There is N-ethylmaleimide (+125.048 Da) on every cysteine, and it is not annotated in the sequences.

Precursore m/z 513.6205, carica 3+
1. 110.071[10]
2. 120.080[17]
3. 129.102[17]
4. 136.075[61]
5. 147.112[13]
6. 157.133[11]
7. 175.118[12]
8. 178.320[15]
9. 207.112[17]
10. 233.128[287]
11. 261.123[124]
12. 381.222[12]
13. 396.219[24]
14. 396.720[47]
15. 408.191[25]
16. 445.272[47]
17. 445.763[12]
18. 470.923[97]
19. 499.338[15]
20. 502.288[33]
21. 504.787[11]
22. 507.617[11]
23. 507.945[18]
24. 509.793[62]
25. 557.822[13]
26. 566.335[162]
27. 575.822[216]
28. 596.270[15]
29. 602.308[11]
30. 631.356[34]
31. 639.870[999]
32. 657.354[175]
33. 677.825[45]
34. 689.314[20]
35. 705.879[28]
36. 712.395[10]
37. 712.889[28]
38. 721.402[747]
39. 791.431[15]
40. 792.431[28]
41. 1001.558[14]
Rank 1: PYFLEAYRPVRK
Probability correct: 99%
Molecular formula: C74H111N19O17 | Precursor mass error: -0.6 ppm | Intensity explained: 76% | Bond coverage: 7 of 11 | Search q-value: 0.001 | Measured neutral mass: 1537.840 Da | Order not shown by the fragments: A6-R8, P9-R11
Fragment ions: 120.080 [immonium F], 129.102 [y1-H2O], 136.075 [immonium Y], 147.112 [y1], 233.128 [a2], 261.123 [b2], 408.191 [b3], 445.272 [y7(2+)], 499.338 [y4], 507.617 [p-H2O(3+)], 507.945 [p-NH3(3+)], 509.793 [y8(2+)], 557.822 [y9-NH3(2+)], 566.335 [y9(2+)], 631.356 [y10-NH3(2+)], 639.870 [y10(2+)], 712.395 [y11-H2O(2+)], 712.889 [y11-NH3(2+)], 721.402 [y11(2+)], 1001.558 [y8-NH3]

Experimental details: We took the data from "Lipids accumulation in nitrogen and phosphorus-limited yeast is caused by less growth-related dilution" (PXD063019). The study's record names Yarrowia lipolytica and Rhodotorula toruloides. Conditions of this sample: strain: IFO0880; material: cells; method: label-free data-dependent acquisition, Orbitrap Fusion Lumos. Proteolysis: trypsin. Spectra were acquired by HCD fragmentation.